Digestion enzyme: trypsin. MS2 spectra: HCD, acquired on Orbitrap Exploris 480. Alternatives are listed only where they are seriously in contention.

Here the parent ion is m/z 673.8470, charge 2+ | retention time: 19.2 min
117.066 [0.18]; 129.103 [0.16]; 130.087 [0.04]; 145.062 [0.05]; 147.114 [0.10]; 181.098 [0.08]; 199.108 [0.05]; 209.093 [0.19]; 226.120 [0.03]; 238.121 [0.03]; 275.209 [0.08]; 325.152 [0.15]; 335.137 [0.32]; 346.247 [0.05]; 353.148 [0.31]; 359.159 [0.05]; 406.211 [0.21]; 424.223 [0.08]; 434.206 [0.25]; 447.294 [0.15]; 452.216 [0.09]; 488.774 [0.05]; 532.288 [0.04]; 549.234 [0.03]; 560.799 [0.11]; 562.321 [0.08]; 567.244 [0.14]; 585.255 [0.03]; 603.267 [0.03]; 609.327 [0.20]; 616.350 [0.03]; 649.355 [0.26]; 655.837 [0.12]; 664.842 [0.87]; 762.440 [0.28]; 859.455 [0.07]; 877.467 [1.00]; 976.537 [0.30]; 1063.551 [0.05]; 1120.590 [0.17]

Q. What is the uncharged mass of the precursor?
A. Taking the proton mass 1.00728 off the m/z and then multiplying by 2 gives 1345.679 Da.

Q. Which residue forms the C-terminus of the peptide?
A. The residue is lysine (K).

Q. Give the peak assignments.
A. 147.11 -> y1+, 275.21 -> y2+, 346.25 -> y3+, 447.29 -> y4+, 562.32 -> y5+, 649.36 -> y6+, 762.44 -> y7+, 877.47 -> y8+, 976.54 -> y9+, 488.77 -> y9++, 532.29 -> y10++, 1120.59 -> y11+, 560.80 -> y11++, 609.33 -> y12++, 585.26 -> b6+, 129.10 -> y1-H2O+, 130.09 -> y1-NH3+, 859.46 -> y8-H2O+, 209.09 -> b2-H2O+, 353.15 -> b4-H2O+, 452.22 -> b5-H2O+, 567.24 -> b6-H2O+, 199.11 -> a2+, 664.84 -> precursor-H2O++, 117.07 -> int(GS-CO), 145.06 -> int(GS), 359.16 -> int(GSVD)

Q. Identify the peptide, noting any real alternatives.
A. EPGSVDLSDTAKK (0.99)